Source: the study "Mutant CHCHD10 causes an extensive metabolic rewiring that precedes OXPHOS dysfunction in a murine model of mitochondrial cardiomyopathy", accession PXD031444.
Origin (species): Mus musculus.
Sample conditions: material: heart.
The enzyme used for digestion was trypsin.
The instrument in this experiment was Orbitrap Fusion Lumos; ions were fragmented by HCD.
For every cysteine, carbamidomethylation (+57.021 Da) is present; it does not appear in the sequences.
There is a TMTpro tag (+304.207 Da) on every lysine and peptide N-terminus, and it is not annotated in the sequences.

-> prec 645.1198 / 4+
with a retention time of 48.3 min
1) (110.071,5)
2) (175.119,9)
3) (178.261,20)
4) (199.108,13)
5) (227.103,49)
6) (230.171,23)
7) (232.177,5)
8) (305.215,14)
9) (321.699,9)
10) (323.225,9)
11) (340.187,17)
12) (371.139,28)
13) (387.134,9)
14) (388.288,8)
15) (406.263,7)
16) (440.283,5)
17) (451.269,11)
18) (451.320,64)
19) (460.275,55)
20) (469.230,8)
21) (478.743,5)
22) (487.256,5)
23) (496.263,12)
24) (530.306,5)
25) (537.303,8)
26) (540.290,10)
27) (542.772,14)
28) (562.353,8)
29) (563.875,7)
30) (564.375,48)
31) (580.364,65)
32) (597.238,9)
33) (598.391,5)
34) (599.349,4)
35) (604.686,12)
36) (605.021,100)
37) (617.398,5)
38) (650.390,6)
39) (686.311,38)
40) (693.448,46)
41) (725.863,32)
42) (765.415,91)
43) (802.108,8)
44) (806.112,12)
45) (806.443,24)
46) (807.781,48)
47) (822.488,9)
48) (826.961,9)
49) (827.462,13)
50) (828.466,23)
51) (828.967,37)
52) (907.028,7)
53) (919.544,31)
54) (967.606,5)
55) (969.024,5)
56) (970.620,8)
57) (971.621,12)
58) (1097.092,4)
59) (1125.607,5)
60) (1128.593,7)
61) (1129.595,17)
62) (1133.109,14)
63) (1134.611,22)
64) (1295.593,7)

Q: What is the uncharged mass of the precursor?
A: 2576.450 Da, which is the difference m/z − 1.00728 multiplied by 4.

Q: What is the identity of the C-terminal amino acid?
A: Lysine, written K.

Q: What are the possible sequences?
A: TMIDPTSREDPKFK
Assignment confidence: confident, 99%
Other possibilities: nothing close

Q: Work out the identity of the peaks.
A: 305.215 -> tag ion | 406.263 -> b1 | 451.320 -> y1 | 537.303 -> b2 | 564.375 -> y4++ | 598.391 -> y2 | 605.021 -> y10+++ | 650.390 -> b3 | 686.311 -> int PTSRED | 725.863 -> b10++ | 765.415 -> b4 | 907.028 -> y10++

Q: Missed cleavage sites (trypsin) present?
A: No cut occurred after R8 and K12, so the count is 2.

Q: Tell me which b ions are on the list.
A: b1, b2, b3, b4 and b10.

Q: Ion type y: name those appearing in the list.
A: y1, y2, y4 and y10.